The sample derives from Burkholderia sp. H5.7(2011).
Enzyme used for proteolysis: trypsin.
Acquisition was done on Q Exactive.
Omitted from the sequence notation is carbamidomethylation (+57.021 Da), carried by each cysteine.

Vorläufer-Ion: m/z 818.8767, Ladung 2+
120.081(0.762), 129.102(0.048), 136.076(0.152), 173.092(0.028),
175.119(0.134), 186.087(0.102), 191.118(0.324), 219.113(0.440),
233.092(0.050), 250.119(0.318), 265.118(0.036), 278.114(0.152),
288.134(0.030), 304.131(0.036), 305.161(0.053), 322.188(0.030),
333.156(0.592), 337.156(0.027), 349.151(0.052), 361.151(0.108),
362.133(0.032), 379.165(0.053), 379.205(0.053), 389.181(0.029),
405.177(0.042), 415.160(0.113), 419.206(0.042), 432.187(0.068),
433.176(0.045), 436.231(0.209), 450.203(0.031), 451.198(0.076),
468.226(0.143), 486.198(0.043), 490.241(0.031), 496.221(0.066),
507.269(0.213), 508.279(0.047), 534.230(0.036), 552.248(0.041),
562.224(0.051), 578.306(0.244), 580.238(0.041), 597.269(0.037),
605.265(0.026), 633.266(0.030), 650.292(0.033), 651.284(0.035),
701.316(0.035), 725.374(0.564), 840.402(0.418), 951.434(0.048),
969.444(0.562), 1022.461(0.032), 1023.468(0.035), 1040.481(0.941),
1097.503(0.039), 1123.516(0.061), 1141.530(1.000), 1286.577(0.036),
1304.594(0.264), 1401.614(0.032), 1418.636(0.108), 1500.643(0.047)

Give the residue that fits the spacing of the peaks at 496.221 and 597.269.
The separation is 101.048, consistent with threonine (T) at residue mass 101.048.

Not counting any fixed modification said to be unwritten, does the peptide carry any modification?
No.

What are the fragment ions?
175.12 = y1, 322.19 = y2, 436.23 = y4, 507.27 = y5, 578.31 = y6, 725.37 = y7, 840.40 = y8, 969.44 = y9, 1040.48 = y10, 1141.53 = y11, 1304.59 = y12, 1418.64 = y13, 219.11 = b2, 333.16 = b3, 496.22 = b4, 597.27 = b5, 419.21 = y4-NH3, 490.24 = y5-NH3, 951.43 = y9-H2O, 1123.52 = y11-H2O, 1286.58 = y12-H2O, 1401.61 = y13-NH3, 701.32 = y13-NH3++, 580.24 = b5-NH3, 650.29 = b6-H2O, 651.28 = b6-NH3, 191.12 = a2, 305.16 = a3, 468.23 = a4, 173.09 = TA internal, 186.09 = AN internal, 250.12 = NY-CO internal, 265.12 = YT internal, 278.11 = NY internal, 349.15 = ANY internal, 405.18 = DFAA internal, 450.20 = ANYT internal, 120.08 = imm. F, 136.08 = imm. Y

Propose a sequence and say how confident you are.
FANYTAEDFAAGGFR - 0.99

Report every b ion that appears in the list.
b2, b3, b4 and b5.

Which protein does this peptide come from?
2,3,4,5-tetrahydropyridine-2,6-dicarboxylate N-succinyltransferase (dapD, A0AA88Z4L9, Burkholderia cepacia), residues 92 to 106 (not unique: other genes encoding it, 1).

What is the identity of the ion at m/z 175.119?
The peak at m/z 175.119 is y1: the last residue (R), charge 1+.

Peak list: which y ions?
y1, y2, y4, y5, y6, y7, y8, y9, y10, y11, y12 and y13.